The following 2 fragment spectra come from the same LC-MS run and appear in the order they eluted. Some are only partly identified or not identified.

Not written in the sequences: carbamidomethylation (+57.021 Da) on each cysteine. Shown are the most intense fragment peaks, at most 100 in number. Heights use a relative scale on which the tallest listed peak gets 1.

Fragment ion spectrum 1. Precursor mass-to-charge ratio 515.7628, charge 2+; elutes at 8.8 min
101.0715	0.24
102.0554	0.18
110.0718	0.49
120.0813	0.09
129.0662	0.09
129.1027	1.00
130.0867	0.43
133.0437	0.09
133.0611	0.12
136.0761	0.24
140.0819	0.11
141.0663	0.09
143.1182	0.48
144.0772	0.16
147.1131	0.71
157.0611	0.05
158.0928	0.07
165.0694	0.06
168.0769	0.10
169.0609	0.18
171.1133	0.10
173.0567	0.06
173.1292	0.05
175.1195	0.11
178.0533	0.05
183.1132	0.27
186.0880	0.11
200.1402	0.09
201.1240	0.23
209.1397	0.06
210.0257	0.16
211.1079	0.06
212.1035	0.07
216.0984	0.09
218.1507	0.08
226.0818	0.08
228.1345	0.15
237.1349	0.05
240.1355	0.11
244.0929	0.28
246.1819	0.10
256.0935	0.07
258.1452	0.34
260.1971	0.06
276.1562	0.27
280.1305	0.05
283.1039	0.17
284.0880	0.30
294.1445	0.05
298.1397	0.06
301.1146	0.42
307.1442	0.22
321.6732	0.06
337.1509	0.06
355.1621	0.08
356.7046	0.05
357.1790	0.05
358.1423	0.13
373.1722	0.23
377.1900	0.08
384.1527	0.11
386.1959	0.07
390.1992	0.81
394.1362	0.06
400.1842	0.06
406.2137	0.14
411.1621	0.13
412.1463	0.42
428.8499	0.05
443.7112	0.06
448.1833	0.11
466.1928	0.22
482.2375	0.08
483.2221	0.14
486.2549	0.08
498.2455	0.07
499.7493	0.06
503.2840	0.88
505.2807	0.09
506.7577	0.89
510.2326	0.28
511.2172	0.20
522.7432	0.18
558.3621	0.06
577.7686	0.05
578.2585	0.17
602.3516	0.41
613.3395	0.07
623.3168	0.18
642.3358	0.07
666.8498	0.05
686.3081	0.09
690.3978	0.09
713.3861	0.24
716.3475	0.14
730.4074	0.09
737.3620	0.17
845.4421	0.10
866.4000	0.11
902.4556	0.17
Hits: {"QDGPAAKSEK": "65%", "none of these": "35%"}
Neutral mass: 1029.511 Da
Identified fragments: {"a1": 101.0715, "imm E": 102.0554, "y1-H2O": 129.1027, "y1-NH3": 130.0867, "y1": 147.1131, "a2": 216.0984, "b2-H2O": 226.0818, "int(PAA)": 240.1355, "b2": 244.0929, "y2-H2O": 258.1452, "y2": 276.1562, "b3-H2O": 283.1039, "b3-NH3": 284.0880, "b3": 301.1146, "y7-H2O 2+": 356.7046, "prec-H2O 2+": 506.7577, "y7-NH3": 713.3861, "y7": 730.4074, "b8-H2O": 737.3620, "b9-H2O": 866.4000, "y9": 902.4556}

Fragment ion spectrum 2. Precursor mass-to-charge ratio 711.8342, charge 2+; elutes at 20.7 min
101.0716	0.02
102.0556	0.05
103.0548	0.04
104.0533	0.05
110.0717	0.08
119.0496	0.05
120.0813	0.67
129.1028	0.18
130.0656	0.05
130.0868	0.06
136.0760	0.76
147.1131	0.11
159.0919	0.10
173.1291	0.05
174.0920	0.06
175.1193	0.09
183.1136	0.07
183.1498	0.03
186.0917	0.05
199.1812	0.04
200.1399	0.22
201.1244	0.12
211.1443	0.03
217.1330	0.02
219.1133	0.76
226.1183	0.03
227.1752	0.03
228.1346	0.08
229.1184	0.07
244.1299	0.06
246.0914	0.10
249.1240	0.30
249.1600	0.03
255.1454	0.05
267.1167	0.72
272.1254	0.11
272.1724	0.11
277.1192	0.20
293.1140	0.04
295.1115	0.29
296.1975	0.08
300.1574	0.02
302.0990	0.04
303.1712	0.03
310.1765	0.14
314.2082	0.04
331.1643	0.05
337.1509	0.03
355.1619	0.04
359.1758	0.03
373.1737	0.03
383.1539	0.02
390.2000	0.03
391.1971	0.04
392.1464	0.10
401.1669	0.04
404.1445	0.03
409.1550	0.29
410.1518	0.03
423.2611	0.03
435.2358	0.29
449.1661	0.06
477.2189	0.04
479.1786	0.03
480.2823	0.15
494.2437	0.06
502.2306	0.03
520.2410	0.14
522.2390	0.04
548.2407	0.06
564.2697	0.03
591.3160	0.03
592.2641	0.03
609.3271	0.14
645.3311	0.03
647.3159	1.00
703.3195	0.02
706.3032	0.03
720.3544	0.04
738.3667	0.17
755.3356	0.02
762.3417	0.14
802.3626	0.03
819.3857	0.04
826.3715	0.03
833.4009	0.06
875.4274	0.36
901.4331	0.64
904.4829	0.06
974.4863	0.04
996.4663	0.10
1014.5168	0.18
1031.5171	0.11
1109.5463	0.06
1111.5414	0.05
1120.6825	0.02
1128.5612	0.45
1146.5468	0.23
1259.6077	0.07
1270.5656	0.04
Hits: {"FEDGVLDPDYPR": "95%"}
Chemical formula: C64H91N15O22
Bond coverage: 9 of 11
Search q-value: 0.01
Neutral mass: 1421.654 Da
Order taken from the database: F1-E2, P8-D9
Identified fragments: {"imm E": 102.0556, "imm F": 120.0813, "imm Y": 136.0760, "y1": 175.1193, "a2": 249.1240, "y2-NH3": 255.1454, "int(DGV)": 272.1254, "y2": 272.1724, "b2": 277.1192, "int(EDG)": 302.0990, "b3": 392.1464, "int(EDGV)": 401.1669, "y3": 435.2358, "b4": 449.1661, "a5": 520.2410, "b5": 548.2407, "y5": 647.3159, "prec-NH3 2+": 703.3195, "y6": 762.3417, "y7": 875.4274, "y9": 1031.5171, "y10": 1146.5468}
Apparently also in the isolation window: YMNIYEEGLYK [z=2] - y1 147.1131, b2 295.1115, y2 310.1765, b3 409.1550, y3 423.2611, y4 480.2823, b4 522.2390, y5 609.3271, y6 738.3667, y7 901.4331, y8 1014.5168, y9 1128.5612, y10 1259.6077

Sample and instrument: Digest: trypsin. MS used: Q Exactive Plus.